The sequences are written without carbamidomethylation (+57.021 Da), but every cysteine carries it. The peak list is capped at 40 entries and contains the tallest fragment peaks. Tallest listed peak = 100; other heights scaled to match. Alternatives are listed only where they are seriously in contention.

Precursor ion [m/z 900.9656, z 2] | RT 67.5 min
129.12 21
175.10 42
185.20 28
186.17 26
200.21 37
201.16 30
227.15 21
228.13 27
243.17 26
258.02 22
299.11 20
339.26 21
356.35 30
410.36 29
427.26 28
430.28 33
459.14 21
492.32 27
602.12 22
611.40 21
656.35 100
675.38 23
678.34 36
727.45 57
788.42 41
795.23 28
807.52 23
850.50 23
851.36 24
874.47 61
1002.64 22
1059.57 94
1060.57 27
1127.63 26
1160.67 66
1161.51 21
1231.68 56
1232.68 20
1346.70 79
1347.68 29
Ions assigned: 175.10 -> y1+ +R, 430.28 -> y4+ +ALA, 656.35 -> y6+ +PE, 727.45 -> y7+ +A, 874.47 -> y8+ +F, 1002.64 -> y9+ +Q, 1059.57 -> y10+ +G, 1160.67 -> y11+ +T, 1231.68 -> y12+ +A, 1346.70 -> y13+ +D, 299.11 -> b3+ +LGQ, 356.35 -> b4+ +G, 228.13 -> y2-H2O+, 339.26 -> b4-NH3+, 1127.63 -> b12-H2O+, 427.26 -> a5+, 1060.57 -> y10+ M+1, 1161.51 -> y11+ M+1, 1232.68 -> y12+ M+1, 1347.68 -> y13+ M+1
Proposed peptide: LGQGVDATGQFAPEALAR - 99%
Mods: none
Monoisotopic mass: 1799.9166 Da
Intensity explained: 62%
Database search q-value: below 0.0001
Residues the ladder does not order: L1-Q3, P13-E14, A15-A17

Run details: The biological material was derived from Mycolicibacterium smegmatis. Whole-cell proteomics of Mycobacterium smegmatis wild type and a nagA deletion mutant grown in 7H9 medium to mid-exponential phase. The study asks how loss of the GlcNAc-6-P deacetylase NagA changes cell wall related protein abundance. Recorded for this sample: material: whole cells; medium: Middlebrook 7H9; time: mid-exponential phase (OD600 0.8); genotype: wild type. The peptides come from proteins digested with trypsin. The data come from Orbitrap Fusion. Fragment tolerance: 0.5 m/z.